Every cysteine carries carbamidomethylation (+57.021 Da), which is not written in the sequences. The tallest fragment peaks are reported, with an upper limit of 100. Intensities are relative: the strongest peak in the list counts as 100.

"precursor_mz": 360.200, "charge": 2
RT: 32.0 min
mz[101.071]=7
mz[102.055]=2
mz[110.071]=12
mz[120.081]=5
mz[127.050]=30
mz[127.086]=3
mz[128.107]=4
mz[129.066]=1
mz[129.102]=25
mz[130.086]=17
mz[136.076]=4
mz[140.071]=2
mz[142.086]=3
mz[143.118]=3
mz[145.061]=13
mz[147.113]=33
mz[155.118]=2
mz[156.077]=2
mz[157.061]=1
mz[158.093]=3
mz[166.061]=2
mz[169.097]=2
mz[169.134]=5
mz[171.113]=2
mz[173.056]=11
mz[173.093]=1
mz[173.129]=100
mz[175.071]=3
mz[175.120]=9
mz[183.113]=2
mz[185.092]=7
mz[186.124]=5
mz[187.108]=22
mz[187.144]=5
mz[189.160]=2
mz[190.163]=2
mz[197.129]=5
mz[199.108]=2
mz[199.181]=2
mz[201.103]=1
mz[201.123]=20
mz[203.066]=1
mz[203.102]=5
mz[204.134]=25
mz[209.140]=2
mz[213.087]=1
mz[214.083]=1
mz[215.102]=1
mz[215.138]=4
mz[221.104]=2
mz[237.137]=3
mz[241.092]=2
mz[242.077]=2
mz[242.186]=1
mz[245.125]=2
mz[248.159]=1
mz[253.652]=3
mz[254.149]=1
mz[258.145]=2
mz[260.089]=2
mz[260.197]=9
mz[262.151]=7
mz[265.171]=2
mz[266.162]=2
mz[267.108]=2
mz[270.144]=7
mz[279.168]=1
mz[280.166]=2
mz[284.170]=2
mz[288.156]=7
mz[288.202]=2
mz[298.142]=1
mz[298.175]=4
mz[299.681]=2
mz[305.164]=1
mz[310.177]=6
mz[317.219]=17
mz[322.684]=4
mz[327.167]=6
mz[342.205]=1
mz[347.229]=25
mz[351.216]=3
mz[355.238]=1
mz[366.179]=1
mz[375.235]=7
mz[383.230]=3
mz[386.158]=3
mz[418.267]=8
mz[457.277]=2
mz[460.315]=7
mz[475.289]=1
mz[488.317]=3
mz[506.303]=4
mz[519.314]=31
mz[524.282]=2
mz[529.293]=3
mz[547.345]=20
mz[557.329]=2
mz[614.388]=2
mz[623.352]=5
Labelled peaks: y1 +K at 147.113 | y2 +L at 260.197 | y3 +S at 347.229 | y4 +L at 460.315 | y5 +S at 547.345 | b2 +GD at 173.056 | b3 +S at 260.089 | y1-H2O at 129.102 | y1-NH3 at 130.086 | y2-H2O at 242.186 | y5-H2O^2 at 265.171 | y6-H2O^2 at 322.684 | b3-H2O at 242.077 | a2 at 145.061 | internal SLS-H2O at 270.144 | internal SLS at 288.156
Candidate: GDSLSLK
Conf.: 90%
Molecular formula: C30H54N8O12 | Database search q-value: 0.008 | Order not shown by the fragments: G1-D2

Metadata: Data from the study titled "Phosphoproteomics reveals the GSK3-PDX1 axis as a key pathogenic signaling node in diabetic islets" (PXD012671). Species listed for the study: Homo sapiens and Mus musculus. The protease used was trypsin. These are HCD spectra acquired on Q Exactive.